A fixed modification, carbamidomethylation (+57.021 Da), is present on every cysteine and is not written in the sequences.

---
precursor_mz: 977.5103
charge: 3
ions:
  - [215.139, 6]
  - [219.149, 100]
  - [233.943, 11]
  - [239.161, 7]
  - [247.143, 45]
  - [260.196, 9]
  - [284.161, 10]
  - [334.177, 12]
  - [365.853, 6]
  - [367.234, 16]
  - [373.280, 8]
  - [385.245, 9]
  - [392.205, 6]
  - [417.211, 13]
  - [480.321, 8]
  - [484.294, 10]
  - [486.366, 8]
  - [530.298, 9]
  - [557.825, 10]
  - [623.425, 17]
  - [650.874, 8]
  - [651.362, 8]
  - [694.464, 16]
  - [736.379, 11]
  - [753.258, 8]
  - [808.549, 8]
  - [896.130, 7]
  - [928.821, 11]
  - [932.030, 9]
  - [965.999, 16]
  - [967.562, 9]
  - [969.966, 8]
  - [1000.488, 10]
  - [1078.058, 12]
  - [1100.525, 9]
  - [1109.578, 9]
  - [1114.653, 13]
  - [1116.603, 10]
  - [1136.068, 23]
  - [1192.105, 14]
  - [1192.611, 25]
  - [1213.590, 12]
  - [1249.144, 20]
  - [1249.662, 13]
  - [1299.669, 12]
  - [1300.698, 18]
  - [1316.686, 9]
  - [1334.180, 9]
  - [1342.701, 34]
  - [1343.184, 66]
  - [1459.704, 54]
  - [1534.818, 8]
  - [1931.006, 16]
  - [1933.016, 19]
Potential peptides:
1) FVSTLIDSHPDIASFGEFCLAHLLLK (99%)
Error: +1.5 ppm
Share of listed intensity explained: 61%
Protein: Condensin-2 complex subunit D3 (NCAPD3, P42695)
Protein positions: 1021-1046
Organism: Homo sapiens
Peaks accounted for: y_2 260.196 | y_3 373.280 | y_4 486.366 | y_5 623.425 | y_6 694.464 | y_8 967.562 | y_8++ 484.294 | y_9 1114.653 | y_9++ 557.825 | y_11 1300.698 | y_11++ 650.874 | y_13 1534.818 | y_17 1931.006 | y_17++ 965.999 | y_19++ 1078.058 | y_21++ 1192.105 | y_24++ 1342.701 | b_2 247.143 | b_3 334.177 | b_9 1000.488 | y_24-NH3++ 1334.180 | b_4-H2O 417.211 | b_5-H2O 530.298 | a_2 219.149 | int(TL) 215.139 | y_21++ isotope 1192.611 | y_24++ isotope 1343.184

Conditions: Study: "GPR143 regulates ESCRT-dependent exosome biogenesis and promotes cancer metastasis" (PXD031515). The origin of the sample is Homo sapiens. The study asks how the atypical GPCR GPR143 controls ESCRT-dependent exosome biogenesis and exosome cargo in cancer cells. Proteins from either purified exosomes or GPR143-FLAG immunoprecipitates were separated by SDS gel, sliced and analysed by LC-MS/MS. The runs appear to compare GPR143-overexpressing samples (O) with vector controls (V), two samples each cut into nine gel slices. MS/MS acquired on Q Exactive.